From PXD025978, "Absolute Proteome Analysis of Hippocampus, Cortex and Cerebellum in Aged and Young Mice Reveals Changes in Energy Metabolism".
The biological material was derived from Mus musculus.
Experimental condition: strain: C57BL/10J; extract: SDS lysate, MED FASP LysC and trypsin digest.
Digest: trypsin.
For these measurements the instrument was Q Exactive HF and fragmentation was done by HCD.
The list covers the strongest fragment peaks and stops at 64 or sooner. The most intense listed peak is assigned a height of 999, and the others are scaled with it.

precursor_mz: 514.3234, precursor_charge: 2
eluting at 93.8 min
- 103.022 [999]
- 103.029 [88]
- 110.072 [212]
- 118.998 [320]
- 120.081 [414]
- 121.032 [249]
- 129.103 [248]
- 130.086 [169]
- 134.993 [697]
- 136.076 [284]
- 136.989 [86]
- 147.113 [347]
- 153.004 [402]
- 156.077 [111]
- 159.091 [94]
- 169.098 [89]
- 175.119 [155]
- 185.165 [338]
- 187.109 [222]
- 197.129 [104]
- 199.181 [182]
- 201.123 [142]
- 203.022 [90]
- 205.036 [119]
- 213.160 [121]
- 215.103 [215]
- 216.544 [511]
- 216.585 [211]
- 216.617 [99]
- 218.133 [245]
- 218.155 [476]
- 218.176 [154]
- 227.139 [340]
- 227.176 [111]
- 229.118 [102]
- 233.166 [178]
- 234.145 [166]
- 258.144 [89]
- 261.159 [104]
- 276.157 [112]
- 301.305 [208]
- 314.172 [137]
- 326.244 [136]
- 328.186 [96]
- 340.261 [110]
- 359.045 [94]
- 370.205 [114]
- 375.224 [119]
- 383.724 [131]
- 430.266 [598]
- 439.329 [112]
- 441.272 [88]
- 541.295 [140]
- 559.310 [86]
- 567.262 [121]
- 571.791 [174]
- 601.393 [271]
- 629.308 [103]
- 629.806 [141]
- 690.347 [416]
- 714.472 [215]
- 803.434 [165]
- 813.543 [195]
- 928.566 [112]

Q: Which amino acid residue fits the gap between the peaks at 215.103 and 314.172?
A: The distance between the peaks is 99.069, which fits the residue mass of valine (V), 99.068.

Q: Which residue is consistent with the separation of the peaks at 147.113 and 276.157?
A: The separation is 129.044, consistent with glutamate (E) at residue mass 129.043.

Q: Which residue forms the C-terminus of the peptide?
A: Lysine, written K.

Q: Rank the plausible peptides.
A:
- VDVLLLVEK (prob. 99%)

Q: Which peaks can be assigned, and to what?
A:
129.103 → y1-H2O
130.086 → y1-NH3
147.113 → y1
187.109 → a2
215.103 → b2
258.144 → y2-H2O
276.157 → y2
314.172 → b3
375.224 → y3
601.393 → y5
714.472 → y6
813.543 → y7
928.566 → y8

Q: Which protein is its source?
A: Arf-GAP with Rho-GAP domain, ANK repeat and PH domain-containing protein 2 (Arap2, Q8BZ05), residues 1076 to 1084.

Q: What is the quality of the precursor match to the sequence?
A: Error in ppm: -0.2 (calculated m/z 514.3235).